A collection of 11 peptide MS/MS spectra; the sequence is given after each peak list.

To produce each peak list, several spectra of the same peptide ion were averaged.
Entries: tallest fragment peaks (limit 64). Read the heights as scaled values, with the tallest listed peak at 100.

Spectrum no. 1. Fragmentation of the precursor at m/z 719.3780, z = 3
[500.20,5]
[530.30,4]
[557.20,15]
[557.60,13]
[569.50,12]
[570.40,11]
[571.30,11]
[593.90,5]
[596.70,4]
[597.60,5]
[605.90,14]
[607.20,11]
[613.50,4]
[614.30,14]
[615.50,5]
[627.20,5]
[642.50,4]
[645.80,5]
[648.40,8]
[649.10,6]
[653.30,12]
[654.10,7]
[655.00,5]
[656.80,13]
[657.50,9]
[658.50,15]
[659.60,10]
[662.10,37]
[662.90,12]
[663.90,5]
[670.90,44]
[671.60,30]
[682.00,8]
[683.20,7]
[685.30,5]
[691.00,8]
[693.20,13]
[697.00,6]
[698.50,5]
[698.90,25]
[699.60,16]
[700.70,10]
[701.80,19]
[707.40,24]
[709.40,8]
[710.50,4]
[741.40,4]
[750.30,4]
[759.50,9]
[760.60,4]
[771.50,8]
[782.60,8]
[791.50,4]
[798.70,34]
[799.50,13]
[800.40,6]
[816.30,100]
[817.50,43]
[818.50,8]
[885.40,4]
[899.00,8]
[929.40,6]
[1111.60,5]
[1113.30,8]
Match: TKDGQQLNLDNIGTTPLAEK - very high, 99%
Marked peaks: 759.50 y7, 816.30 y8 +G, 530.30 b5, 771.50 b7 +QL, 885.40 b8 +N, 614.30 b11^2 +LDN, 670.90 b12^2 +I, 699.60 b13^2 +G, 662.10 b12-H2O^2, 557.20 y5 or b10^2, 658.50 y6 or b6, 760.60 y7 13C

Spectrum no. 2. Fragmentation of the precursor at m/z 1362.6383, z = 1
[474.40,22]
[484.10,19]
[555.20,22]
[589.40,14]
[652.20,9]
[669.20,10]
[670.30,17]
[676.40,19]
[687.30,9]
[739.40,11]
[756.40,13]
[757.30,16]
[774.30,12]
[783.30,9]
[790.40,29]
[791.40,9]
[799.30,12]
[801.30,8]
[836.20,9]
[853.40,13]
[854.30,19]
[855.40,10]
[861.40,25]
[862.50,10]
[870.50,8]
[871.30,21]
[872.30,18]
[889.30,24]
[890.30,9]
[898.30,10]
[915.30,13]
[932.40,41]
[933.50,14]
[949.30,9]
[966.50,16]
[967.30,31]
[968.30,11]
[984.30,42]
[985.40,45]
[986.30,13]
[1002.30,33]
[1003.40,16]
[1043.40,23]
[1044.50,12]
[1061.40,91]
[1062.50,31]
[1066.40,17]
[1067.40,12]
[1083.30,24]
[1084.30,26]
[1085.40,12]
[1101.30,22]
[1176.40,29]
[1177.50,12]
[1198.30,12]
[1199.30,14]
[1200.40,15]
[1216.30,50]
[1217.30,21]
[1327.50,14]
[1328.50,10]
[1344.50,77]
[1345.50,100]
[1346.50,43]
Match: SVDEAANSDIVDK - very high, 99%
Marked peaks: 589.40 y5, 676.40 y6 +S, 790.40 y7 +N, 861.40 y8 +A, 932.40 y9 +A, 1061.40 y10 +E, 1176.40 y11 +D, 687.30 b7, 774.30 b8 +S, 889.30 b9 +D, 1002.30 b10 +I, 1101.30 b11 +V, 1216.30 b12 +D, 1043.40 y10-H2O, 555.20 b6-H2O, 669.20 b7-H2O, 756.40 b8-H2O, 871.30 b9-H2O, 984.30 b10-H2O, 1083.30 b11-H2O, 1344.50 precursor-H2O, 1345.50 precursor-NH3, 791.40 y7 13C, 862.50 y8 13C, 890.30 b9 13C, 933.50 y9 13C, 1003.40 b10 13C, 1044.50 y10-H2O 13C, 1062.50 y10 13C, 1177.50 y11 13C, 1217.30 b12 13C

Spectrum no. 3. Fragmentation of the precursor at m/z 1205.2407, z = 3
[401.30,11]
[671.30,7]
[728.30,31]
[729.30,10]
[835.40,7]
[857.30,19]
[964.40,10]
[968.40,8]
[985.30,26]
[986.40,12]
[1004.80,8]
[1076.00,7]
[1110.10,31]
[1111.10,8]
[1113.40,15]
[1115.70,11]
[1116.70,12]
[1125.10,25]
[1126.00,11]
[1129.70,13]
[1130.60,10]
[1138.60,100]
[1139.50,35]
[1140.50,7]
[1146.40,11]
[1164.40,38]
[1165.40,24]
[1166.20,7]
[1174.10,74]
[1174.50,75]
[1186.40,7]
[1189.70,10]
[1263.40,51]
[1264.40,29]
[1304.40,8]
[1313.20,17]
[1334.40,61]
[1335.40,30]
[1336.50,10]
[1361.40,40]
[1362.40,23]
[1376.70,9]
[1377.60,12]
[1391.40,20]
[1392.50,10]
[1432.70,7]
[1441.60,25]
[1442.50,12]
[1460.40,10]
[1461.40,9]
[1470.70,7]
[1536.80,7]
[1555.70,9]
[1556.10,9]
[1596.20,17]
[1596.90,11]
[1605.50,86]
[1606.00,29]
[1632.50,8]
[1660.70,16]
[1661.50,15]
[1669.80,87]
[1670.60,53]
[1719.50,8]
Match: SLEHAPTVETVVAGPLC[Carbamidomethyl]ESGDVFTQQEGGNVETR - high, 90%
Marked peaks: 1138.60 y32^3, 835.40 b8, 964.40 b9 +E, 1164.40 b11 +TV, 1263.40 b12 +V, 1334.40 b13 +A, 1391.40 b14 +G, 1076.00 b21^2, 1125.10 b22^2 +V, 1313.20 b25^2 +FTQ, 1377.60 b26^2 +Q, 1441.60 b27^2 +E, 1556.10 b30^2 +GGN, 1605.50 b31^2 +V, 1669.80 b32^2 +E, 1146.40 b11-H2O, 1432.70 b27-H2O^2, 1596.20 b31-H2O^2, 1660.70 b32-H2O^2, 1165.40 b11 13C, 1264.40 b12 13C, 1335.40 b13 13C, 1392.50 b14 13C

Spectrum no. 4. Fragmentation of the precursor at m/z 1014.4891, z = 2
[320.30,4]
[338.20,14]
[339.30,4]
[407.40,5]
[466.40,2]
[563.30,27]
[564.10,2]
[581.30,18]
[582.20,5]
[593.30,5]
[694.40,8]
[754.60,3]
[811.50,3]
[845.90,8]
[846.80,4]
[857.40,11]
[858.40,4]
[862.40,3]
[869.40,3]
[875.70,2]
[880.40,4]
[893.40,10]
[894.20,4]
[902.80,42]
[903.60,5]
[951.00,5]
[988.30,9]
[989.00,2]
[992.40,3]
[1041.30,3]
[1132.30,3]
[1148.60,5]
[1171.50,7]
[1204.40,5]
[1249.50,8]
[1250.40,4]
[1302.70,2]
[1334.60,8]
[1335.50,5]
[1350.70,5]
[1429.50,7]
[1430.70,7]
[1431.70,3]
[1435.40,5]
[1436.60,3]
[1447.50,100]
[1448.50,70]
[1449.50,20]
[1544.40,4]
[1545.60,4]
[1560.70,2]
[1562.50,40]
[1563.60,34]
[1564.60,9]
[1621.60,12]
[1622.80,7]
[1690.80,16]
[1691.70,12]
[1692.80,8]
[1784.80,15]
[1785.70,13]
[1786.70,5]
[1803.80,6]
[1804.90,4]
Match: SHLKDPTTQYYTGEYPK - very high, 99%
Marked peaks: 593.30 y5, 694.40 y6 +T, 857.40 y7 +Y, 1148.60 y9 +QY, 1249.50 y10 +T, 1350.70 y11 +T, 1447.50 y12 +P, 1562.50 y13 +D, 1690.80 y14 +K, 845.90 y14^2, 1803.80 y15 +L, 902.80 y15^2, 338.20 b3 +SHL, 466.40 b4 +K, 581.30 b5 +D, 880.40 b8 +PTT, 1171.50 b10 +QY, 1334.60 b11 +Y, 1621.60 b14 +TGE, 1784.80 b15 +Y, 320.30 b3-H2O, 563.30 b5-H2O, 862.40 b8-H2O, 893.40 y15-H2O^2 or b15^2, 582.20 b5 13C, 858.40 y7 13C, 1250.40 y10 13C, 1335.50 b11 13C, 1448.50 y12 13C, 1563.60 y13 13C, 1691.70 y14 13C, 1785.70 b15 13C, 1804.90 y15 13C

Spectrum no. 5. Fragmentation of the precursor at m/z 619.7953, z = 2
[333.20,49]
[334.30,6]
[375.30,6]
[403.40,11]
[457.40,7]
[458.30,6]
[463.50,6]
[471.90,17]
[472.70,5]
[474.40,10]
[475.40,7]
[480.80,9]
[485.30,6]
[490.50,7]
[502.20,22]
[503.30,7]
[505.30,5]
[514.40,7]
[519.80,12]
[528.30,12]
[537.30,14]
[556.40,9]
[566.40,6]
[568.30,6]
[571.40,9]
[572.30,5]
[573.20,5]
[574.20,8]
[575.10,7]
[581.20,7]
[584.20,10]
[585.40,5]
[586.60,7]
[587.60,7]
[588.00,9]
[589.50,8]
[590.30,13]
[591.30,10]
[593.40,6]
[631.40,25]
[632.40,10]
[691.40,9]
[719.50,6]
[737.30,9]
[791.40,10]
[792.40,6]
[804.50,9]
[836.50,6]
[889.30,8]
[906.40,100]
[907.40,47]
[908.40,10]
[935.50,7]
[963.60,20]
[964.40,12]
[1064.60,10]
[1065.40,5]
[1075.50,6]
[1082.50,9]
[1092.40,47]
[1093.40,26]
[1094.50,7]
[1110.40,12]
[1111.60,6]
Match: RFVVEC[Carbamidomethyl]DGEK - very high, 99%
Marked peaks: 333.20 y3 +GEK, 737.30 y6 +EC[Carbamidomethyl]D, 836.50 y7 +V, 1082.50 y9 +FV, 403.40 b3 +RFV, 502.20 b4 +V, 631.40 b5 +E, 791.40 b6 +C[Carbamidomethyl], 906.40 b7 +D, 963.60 b8 +G, 1092.40 b9 +E, 485.30 b4-NH3, 1075.50 b9-NH3, 375.30 a3, 474.40 a4, 503.30 b4 13C, 632.40 b5 13C, 792.40 b6 13C, 907.40 b7 13C, 964.40 b8 13C, 1093.40 b9 13C

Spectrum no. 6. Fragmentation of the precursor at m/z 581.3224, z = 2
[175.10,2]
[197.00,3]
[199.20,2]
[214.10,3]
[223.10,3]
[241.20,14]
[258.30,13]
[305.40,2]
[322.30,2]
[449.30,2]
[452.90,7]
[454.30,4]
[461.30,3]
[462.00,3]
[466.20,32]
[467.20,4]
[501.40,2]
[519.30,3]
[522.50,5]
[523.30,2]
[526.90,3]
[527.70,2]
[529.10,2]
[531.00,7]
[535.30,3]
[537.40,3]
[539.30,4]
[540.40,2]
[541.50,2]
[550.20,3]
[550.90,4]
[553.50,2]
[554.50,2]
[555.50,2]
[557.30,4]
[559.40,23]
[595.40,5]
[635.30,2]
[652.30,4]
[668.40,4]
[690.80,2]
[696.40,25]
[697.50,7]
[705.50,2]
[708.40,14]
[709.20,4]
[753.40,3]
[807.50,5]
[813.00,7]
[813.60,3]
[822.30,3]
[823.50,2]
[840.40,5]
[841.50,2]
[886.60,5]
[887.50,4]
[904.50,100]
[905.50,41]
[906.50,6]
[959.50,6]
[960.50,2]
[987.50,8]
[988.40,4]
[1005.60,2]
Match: TRPVLEGSFR - very high, 99%
Marked peaks: 175.10 y1 +R, 322.30 y2 +F, 466.20 y4 +GS, 708.40 y6 +LE, 807.50 y7 +V, 904.50 y8 +P, 258.30 b2 +TR, 454.30 b4 +PV, 696.40 b6 +LE, 753.40 b7 +G, 840.40 b8 +S, 987.50 b9 +F, 449.30 y4-NH3, 241.20 b2-NH3, 668.40 a6, 959.50 a9, 467.20 y4 13C, 697.50 b6 13C, 841.50 b8 13C, 905.50 y8 13C, 988.40 b9 13C

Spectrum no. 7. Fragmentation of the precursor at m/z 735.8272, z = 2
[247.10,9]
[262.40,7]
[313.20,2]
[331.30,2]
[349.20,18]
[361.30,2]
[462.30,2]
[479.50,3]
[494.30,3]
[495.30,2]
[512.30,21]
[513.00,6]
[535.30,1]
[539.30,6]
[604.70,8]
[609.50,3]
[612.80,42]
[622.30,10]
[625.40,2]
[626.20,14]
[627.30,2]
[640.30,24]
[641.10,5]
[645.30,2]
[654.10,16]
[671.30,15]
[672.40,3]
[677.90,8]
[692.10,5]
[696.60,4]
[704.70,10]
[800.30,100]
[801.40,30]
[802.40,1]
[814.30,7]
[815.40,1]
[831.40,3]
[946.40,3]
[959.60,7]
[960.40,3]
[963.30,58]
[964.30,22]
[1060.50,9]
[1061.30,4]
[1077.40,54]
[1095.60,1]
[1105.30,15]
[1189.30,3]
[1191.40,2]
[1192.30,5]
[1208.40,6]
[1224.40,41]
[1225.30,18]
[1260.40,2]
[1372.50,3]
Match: VFFNYC[Carbamidomethyl]QYSSR - very high, 99%
Marked peaks: 349.20 y3 +SSR, 512.30 y4 +Y, 640.30 y5 +Q, 800.30 y6 +C[Carbamidomethyl], 963.30 y7 +Y, 1077.40 y8 +N, 539.30 y8^2, 1224.40 y9 +F, 612.80 y9^2, 247.10 b2 +VF, 671.30 b5 +FNY, 831.40 b6 +C[Carbamidomethyl], 494.30 y4-H2O, 622.30 y5-H2O, 946.40 y7-NH3, 814.30 b6-NH3, 1105.30 b8-NH3, 672.40 b5 13C, 801.40 y6 13C, 815.40 b6-NH3 13C, 964.30 y7 13C, 1225.30 y9 13C

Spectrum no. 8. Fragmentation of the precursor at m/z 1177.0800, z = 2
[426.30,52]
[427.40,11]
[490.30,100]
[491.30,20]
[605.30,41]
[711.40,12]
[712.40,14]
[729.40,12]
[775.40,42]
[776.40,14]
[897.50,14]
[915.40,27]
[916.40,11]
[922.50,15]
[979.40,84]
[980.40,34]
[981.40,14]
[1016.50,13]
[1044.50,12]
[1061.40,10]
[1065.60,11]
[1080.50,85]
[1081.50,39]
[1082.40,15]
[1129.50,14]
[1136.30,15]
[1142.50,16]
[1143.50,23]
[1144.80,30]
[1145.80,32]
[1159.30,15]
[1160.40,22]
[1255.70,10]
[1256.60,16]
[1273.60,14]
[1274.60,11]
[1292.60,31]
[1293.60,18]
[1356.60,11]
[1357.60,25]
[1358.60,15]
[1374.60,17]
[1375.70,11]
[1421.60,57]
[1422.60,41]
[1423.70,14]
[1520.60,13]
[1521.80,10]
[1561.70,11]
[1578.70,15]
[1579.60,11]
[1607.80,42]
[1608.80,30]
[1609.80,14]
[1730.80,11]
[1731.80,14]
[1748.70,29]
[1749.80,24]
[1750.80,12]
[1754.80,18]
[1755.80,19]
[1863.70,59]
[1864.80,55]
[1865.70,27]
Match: NSLGNLFSVEVLTGM[Oxidation]GIDPAM[Oxidation]R - very high, 99%
Marked peaks: 490.30 y4, 605.30 y5 +D, 775.40 y7 +GI, 922.50 y8 +M[Oxidation], 979.40 y9 +G, 1080.50 y10 +T, 1292.60 y12 +VL, 1421.60 y13 +E, 711.40 y13^2, 1520.60 y14 +V, 1607.80 y15 +S, 1754.80 y16 +F, 1061.40 b10, 1160.40 b11 +V, 1273.60 b12 +L, 1374.60 b13 +T, 1578.70 b15 +GM[Oxidation], 1748.70 b17 +GI, 1863.70 b18 +D, 729.40 b7-NH3, 915.40 b9-NH3, 1044.50 b10-NH3, 1142.50 b11-H2O, 1143.50 b11-NH3, 1255.70 b12-H2O, 1256.60 b12-NH3, 1356.60 b13-H2O, 1357.60 b13-NH3, 1561.70 b15-NH3, 1730.80 b17-H2O, 1731.80 b17-NH3, 491.30 y4 13C, 776.40 y7 13C, 916.40 b9-NH3 13C, 980.40 y9 13C, 1081.50 y10 13C, 1274.60 b12 13C, 1293.60 y12 13C, 1358.60 b13-NH3 13C, 1375.70 b13 13C, 1422.60 y13 13C, 1579.60 b15 13C, 1608.80 y15 13C, 1749.80 b17 13C, 1755.80 y16 13C, 1864.80 b18 13C

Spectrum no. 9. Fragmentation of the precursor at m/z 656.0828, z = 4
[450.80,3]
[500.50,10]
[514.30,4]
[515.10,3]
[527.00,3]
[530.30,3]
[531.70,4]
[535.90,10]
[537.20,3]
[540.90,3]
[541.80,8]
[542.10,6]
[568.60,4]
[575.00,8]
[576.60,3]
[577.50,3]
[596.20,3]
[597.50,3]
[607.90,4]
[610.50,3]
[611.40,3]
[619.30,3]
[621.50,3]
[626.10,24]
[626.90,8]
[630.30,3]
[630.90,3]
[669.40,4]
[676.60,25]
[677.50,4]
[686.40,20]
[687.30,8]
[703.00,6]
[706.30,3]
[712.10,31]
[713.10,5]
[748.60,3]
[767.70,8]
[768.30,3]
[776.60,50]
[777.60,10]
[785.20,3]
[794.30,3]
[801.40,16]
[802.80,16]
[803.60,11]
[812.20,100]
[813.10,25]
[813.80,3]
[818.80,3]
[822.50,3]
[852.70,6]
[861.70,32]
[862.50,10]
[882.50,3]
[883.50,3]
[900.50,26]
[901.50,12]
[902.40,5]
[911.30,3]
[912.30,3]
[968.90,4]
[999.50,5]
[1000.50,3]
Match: WDEVGVDVVAEATGLFLTDETARK - high, 90%
Marked peaks: 626.10 y11^2, 676.60 y12^2 +T, 712.10 y13^2 +A, 776.60 y14^2 +E, 812.20 y15^2 +A, 861.70 y16^2 +V, 530.30 b4, 801.40 b7 +GVD, 900.50 b8 +V, 999.50 b9 +V, 500.50 b9^2, 535.90 b10^2 or y15-H2O^3, 686.40 b6 or b13^2, 1000.50 b9 13C

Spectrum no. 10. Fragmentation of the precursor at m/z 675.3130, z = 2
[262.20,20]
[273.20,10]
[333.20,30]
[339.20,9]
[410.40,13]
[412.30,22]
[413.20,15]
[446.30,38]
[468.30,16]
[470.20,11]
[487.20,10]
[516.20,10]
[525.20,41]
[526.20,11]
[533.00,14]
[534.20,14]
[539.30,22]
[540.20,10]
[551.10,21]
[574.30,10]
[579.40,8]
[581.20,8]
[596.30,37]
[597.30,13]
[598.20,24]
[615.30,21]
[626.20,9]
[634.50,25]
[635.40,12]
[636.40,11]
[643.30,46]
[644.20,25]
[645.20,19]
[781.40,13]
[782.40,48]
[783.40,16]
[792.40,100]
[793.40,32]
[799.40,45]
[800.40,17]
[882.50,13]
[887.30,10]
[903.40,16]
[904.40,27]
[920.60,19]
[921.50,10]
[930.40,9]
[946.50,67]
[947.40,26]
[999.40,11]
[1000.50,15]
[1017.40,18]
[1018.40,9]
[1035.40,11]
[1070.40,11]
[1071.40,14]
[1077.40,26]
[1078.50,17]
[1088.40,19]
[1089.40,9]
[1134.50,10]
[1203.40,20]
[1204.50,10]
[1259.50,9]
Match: TGNMM[Oxidation]QPQLADK - high, 90% / TGNM[Oxidation]MQPQLADK - very low, 5%
Marked peaks for the first candidate: 262.20 y2 +DK, 333.20 y3 +A, 446.30 y4 +L, 574.30 y5 +Q, 799.40 y7 +QP, 946.50 y8 +M[Oxidation], 1077.40 y9 +M, 539.30 y9^2, 596.30 y10^2 +N, 273.20 b3 +TGN, 551.10 b5 +MM[Oxidation], 904.40 b8 +QPQ, 1017.40 b9 +L, 1088.40 b10 +A, 1203.40 b11 +D, 781.40 y7-H2O, 782.40 y7-NH3, 887.30 b8-NH3, 999.40 b9-H2O, 1000.50 b9-NH3, 1070.40 b10-H2O, 1071.40 b10-NH3, 783.40 y7-NH3 13C, 800.40 y7 13C, 947.40 y8 13C, 1018.40 b9 13C, 1078.50 y9 13C, 1089.40 b10 13C, 1204.50 b11 13C

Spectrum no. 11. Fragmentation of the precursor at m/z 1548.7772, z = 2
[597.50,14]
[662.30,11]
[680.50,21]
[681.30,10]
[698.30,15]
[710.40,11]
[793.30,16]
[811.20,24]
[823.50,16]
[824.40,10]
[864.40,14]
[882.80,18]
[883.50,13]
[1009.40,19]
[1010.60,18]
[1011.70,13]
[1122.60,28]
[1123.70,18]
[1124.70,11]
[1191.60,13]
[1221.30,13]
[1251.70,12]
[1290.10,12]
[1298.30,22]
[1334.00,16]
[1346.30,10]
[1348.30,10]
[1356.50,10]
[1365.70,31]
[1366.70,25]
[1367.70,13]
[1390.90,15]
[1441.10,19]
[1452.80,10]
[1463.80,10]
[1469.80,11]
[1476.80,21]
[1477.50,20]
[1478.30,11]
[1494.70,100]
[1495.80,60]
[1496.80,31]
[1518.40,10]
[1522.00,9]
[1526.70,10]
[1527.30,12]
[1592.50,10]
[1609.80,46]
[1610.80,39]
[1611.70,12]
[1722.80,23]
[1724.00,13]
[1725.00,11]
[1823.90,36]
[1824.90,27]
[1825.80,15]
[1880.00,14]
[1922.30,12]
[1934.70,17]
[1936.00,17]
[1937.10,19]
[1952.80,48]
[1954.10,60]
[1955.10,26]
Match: SETIATLLAEDETLDENELGEILHAIEK - very high, 99%
Marked peaks: 710.40 y6, 823.50 y7 +I, 1009.40 y9 +GE, 1122.60 y10 +L, 1251.70 y11 +E, 1365.70 y12 +N, 1494.70 y13 +E, 1609.80 y14 +D, 1722.80 y15 +L, 1823.90 y16 +T, 1952.80 y17 +E, 1298.30 y23^2, 1476.80 y13-H2O, 698.30 b7-H2O, 1356.50 b13-H2O, 824.40 y7 13C, 1123.70 y10 13C, 1366.70 y12 13C, 1495.80 y13 13C, 1610.80 y14 13C, 1724.00 y15 13C, 1824.90 y16 13C

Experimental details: This sample is of Escherichia coli origin. The method of fragmentation was CID. Fragment tolerance: 0.5 m/z.